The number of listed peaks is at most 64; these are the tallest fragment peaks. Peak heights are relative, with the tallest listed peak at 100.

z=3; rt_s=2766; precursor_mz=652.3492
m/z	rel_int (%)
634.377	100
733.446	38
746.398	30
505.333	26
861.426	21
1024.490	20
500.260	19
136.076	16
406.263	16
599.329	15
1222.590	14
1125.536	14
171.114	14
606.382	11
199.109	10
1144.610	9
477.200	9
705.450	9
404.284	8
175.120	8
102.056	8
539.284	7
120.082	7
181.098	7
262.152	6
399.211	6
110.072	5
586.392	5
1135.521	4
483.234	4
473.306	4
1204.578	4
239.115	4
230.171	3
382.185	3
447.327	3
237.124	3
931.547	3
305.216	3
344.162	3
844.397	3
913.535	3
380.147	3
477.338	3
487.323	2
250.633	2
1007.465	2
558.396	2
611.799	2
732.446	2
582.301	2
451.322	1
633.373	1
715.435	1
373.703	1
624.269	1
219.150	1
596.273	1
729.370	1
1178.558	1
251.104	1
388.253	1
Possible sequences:
1. (tmtpro)-TVEVPTYDFVTHSR, 99%
Modifications: a TMTpro tag on the N-terminus
Elemental formula: C82[13C]7H136N20[15N]2O27
Calculated monoisotopic mass: 1954.0121 Da
Precursor mass error: +7.0 ppm
Cleavages seen: 13 of 13
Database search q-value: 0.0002
Protein: Uridine-cytidine kinase 1 (Uck1, P52623)
Species: Mus musculus
Order not fixed by the main ion series: none
Peak identities:
immonium E: 102.056
immonium H: 110.072
immonium F: 120.082
immonium Y: 136.076
int(PT-28): 171.114
y1: 175.120
int(PT-18): 181.098
int(PT): 199.109
int(TH): 239.115
y4(2+): 250.633
y2: 262.152
cleaved tag: 305.216
y6(2+): 373.703
int(TYD): 380.147
y3-17: 382.185
y3: 399.211
b1: 406.263
int(PTYD): 477.200
a2: 477.338
y4-17: 483.234
b2-18: 487.323
y4: 500.260
b2: 505.333
y5-17: 582.301
y5: 599.329
a3: 606.382
y10(2+): 611.799
int(PTYDF): 624.269
b3: 634.377
a4: 705.450
b4-18: 715.435
y6-17: 729.370
b4: 733.446
y6: 746.398
y7-17: 844.397
y7: 861.426
b6-18: 913.535
b6: 931.547
y8-17: 1007.465
y8: 1024.490
y9: 1125.536
y10-18: 1204.578
y10: 1222.590

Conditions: In terms of species, the sample is from Mus musculus. The study examines how protein solubility (the insoluble proteome) changes in mouse white adipose tissue with aging. Soluble and insoluble tissue fractions were labeled with 18-plex TMT, pooled into one mix, and analyzed as a series of basic pH reverse phase fractions. Recorded for this sample: run type: fraction series; material: white adipose tissue; fraction: basic pH reverse phase fraction 34. The proteins were cleaved with trypsin. The fragmentation method was HCD, and the measurements were made on Q Exactive HF.